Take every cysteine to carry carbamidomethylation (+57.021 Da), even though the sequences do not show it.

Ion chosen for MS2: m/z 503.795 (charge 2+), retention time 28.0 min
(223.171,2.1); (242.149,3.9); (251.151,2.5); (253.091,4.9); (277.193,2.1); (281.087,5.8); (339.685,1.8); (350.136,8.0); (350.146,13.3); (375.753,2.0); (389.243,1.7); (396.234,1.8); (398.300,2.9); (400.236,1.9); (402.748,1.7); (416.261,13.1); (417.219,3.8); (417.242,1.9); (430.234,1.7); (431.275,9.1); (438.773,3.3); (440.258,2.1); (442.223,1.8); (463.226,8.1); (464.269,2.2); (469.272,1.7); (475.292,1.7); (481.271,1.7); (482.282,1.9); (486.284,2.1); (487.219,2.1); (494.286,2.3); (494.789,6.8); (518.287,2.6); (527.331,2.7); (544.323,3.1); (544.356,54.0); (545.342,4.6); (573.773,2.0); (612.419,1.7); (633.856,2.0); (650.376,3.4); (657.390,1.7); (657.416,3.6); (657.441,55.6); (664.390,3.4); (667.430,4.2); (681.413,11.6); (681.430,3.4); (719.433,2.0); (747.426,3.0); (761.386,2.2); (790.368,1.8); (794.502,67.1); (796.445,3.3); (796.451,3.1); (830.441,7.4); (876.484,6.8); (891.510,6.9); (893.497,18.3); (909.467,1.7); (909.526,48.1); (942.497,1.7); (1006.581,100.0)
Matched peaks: 416.261 -> y3 +RQL; 544.356 -> y4 +K; 657.441 -> y5 +I; 794.502 -> y6 +H; 909.526 -> y7 +D; 350.146 -> b3 +PDH; 463.226 -> b4 +I; 747.426 -> b6 +KR; 242.149 -> y2-H2O; 527.331 -> y4-NH3; 389.243 -> y6-NH3 2+; 891.510 -> y7-H2O; 719.433 -> a6; 494.789 -> precursor-H2O 2+; 1006.581 -> precursor; 251.151 -> internal-HI; 253.091 -> internal-DH
Top hit: PDHIKRQL (prob. 0.99)
PTMs: none | Elemental formula: C44H75N15O12 | Calculated mass: 1005.5720 Da | Bond coverage: 6 of 7 | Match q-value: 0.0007 | Termini: one end was not made by the enzyme | Order not fixed by the main ion series: Q7-L8

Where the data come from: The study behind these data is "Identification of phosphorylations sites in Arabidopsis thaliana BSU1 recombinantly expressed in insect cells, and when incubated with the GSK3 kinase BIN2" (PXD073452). The sample analysed here came from Arabidopsis thaliana. The protein sample was treated with chymotrypsin for digestion.